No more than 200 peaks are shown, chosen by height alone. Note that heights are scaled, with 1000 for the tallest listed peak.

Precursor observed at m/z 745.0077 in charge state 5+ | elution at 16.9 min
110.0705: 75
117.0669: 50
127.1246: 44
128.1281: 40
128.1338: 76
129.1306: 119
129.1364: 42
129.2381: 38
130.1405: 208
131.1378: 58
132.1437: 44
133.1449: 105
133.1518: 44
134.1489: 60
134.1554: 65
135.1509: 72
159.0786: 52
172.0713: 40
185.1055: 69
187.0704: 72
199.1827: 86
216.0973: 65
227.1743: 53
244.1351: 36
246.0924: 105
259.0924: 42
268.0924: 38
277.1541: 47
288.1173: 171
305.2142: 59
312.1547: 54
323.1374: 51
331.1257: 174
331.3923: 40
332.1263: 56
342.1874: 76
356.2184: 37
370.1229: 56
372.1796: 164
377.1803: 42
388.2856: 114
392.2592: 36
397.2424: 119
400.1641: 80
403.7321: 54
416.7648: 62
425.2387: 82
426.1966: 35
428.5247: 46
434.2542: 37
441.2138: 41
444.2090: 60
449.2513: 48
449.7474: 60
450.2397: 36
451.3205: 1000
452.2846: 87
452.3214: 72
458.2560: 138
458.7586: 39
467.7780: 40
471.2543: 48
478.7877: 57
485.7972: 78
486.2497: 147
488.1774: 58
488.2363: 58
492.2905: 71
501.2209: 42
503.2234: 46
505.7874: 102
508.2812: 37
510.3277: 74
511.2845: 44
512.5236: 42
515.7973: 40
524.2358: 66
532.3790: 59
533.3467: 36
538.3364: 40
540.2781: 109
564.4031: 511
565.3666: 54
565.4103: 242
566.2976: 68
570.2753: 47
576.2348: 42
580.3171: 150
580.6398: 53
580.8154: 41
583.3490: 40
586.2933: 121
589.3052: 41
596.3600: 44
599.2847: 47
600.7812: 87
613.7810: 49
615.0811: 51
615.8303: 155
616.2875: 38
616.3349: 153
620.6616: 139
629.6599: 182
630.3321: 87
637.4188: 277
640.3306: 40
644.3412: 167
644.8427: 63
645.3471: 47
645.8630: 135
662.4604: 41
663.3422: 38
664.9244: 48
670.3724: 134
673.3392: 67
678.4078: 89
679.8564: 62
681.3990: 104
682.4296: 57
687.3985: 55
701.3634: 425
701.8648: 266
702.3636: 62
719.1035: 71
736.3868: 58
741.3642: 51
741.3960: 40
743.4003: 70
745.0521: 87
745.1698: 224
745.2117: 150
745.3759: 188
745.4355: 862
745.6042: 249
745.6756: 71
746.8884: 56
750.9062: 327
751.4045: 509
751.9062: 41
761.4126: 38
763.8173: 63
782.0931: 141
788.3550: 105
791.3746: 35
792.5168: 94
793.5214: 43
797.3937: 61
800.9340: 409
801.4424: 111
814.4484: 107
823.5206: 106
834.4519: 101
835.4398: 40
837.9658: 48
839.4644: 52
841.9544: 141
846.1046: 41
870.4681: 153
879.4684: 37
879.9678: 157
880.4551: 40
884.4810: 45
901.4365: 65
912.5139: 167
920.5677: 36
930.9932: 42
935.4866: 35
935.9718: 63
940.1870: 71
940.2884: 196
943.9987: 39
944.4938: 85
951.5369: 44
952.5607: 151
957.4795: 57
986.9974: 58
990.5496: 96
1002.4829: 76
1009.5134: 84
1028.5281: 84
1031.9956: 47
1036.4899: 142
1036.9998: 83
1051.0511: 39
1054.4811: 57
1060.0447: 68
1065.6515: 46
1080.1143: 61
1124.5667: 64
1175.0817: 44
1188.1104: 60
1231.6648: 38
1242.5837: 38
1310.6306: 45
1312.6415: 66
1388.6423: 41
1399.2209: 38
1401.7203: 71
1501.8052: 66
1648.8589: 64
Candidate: [TMTpro]-FPQHTIMAGNVVTGEMVEELILSGADIIK[TMTpro] - 90%
Mods: a TMTpro tag on the N-terminus and a TMTpro tag on K29
Molecular formula: C154[13C]14H276N36[15N]4O49S2
Theoretical neutral mass: 3720.0127 Da
Bond coverage: 16 of 28
Source protein: GMP reductase 2 (GMPR2, Q9P2T1)
Position in protein: 149-177
Species: Homo sapiens
Ions assigned:
imm. H 110.0705
tag reporter 127.1246
tag reporter 128.1281
tag reporter 128.1338
tag reporter 129.1306
tag reporter 129.1364
tag reporter 130.1405
tag reporter 131.1378
tag reporter 132.1437
tag reporter 133.1449
tag reporter 133.1518
tag reporter 134.1489
tag reporter 134.1554
tag reporter 135.1509
int. SGA 216.0973
int. TGE 288.1173
tag ion 305.2142
int. SGAD 331.1257
int. SGAD isotope 332.1263
int. ELI 356.2184
int. EEL 372.1796
b5-H2O^2 449.2513
b5-NH3^2 449.7474
y1 451.3205
b1 452.2846
y1 isotope 452.3214
b5^2 458.2560
b5^2 isotope 458.7586
b6-H2O^2 505.7874
y2 564.4031
y2 isotope 565.4103
b7^2 580.3171
b7^2 isotope 580.8154
b8^2 615.8303
b8^2 isotope 616.3349
b9^2 644.3412
b9^2 isotope 644.8427
b9^2 2nd isotope 645.3471
y10-H2O^2 664.9244
b10^2 701.3634
b10^2 isotope 701.8648
b10^2 2nd isotope 702.3636
parent-H2O^5 741.3960
b11^2 750.9062
b11^2 isotope 751.4045
b11^2 2nd isotope 751.9062
y4 792.5168
y4 isotope 793.5214
b4 814.4484
b13-H2O^2 841.9544
b14-H2O^2 870.4681
b14^2 879.4684
y6 920.5677
b15-NH3^2 935.4866
b15^2 943.9987
b15^2 isotope 944.4938
b16^2 1009.5134
b19^2 1188.1104
b10 1401.7203

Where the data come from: Origin (species): Homo sapiens. Experimental condition: run type: fraction series; material: spinal cord tissue; extract: high-pH reversed-phase peptide fraction; fraction: 06. For digestion, trypsin was used. Data were collected with HCD fragmentation on Orbitrap Astral.